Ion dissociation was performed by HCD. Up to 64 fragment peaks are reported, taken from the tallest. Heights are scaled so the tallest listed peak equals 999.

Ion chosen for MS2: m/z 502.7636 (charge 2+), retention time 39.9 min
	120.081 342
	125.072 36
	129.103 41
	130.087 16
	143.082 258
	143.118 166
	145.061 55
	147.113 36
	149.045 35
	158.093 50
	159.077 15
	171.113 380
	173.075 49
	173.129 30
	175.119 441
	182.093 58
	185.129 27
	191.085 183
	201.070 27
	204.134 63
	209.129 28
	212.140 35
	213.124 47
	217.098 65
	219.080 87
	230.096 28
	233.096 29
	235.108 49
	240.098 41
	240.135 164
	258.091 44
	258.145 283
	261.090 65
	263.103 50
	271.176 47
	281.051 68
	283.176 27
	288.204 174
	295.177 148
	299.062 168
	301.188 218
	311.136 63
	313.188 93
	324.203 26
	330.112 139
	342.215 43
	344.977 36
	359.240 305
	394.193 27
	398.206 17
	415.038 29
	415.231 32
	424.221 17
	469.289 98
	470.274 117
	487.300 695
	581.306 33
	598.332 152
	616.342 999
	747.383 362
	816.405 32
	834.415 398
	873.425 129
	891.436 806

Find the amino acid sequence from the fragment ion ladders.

The neutral mass calculated from the precursor m/z 502.7636 and charge 2+ is 1003.513 Da.

y series, C-terminal end first, starting from the mass of water plus a proton (19.018):
y1 175.119: +156.101 = R
y2 288.204: +113.085 = L/I
y3 359.240: +71.036 = A
y4 487.300: +128.060 = Q
y5 616.342: +129.042 = E
y6 747.383: +131.041 = M
y7 834.415: +87.032 = S
y8 891.436: +57.021 = G
Whole peptide (MH+) minus the last y ion: 113.08 = L/I

Here is the b series, read from the N-terminus and starting from a proton (1.007):
b2 171.113: +170.106 = a gap, perhaps A + V, or G + L/I
b3 258.145: +87.032 = S

The peptide matched here is LGSMEQALR; its mass is calculated as 1003.512 Da. The mass differences alone cannot distinguish L from I.

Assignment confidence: 0.99
What each peak is: 616.342 [y5], 891.436 [y8], 487.300 [y4], 175.119 [y1], 834.415 [y7], 171.113 [b2], 747.383 [y6], 359.240 [y3], 258.145 [b3], 191.085 [int SM-CO], 288.204 [y2], 143.118 [a2], 240.135 [b3-H2O], 598.332 [y5-H2O], 873.425 [y8-H2O], 470.274 [y4-NH3], 469.289 [y4-H2O], 313.188 [int QAL], 219.080 [int SM], 261.090 [int ME], 145.061 [int GS], 158.093 [y1-NH3], 271.176 [y2-NH3], 342.215 [y3-NH3], 816.405 [y7-H2O], 233.096 [int ME-CO], 185.129 [int AL], 201.070 [int SM-H2O]